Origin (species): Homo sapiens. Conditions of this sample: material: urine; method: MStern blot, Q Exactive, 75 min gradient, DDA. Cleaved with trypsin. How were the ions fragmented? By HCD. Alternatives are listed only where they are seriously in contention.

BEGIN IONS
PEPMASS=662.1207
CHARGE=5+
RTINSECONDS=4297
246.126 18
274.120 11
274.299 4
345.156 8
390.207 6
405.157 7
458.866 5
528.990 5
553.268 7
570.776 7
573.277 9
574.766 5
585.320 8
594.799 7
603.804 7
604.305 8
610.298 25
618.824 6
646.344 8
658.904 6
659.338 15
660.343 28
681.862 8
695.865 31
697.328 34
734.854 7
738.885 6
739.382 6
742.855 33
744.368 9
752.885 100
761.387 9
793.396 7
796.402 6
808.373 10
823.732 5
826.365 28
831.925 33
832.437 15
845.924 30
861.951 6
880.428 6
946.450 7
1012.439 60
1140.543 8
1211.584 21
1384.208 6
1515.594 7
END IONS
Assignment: RLGMDGYRGISLANWMC(cam)LAKWESGYNTR picked at isotope +1 (90%)
Mods: carbamidomethylation on C17 | Chemical formula: C144H221N43O41S3 | Calculated monoisotopic mass: 3304.5692 Da | Intensity explained: 71% | Backbone bonds with an ion: 15 of 27 | Species: Homo sapiens | Precursor neutral mass: 3305.567 Da (M+1 peak)
Annotated peaks:
246.126  int. C(cam)L-CO
274.120  int. C(cam)L
345.156  int. C(cam)LA
390.207  y3
553.268  y4
570.776  y9 2+
573.277  b5
594.799  b11-H2O 2+
603.804  b11 2+
604.305  b11 2+ iso1
610.298  y5
660.343  b12 2+
695.865  b13 2+
697.328  y6
742.855  y12 2+
744.368  b14-NH3 2+
752.885  b14 2+
808.373  y13 2+
826.365  y7
845.924  b15 2+
1012.439  y8
1140.543  y9
1211.584  y10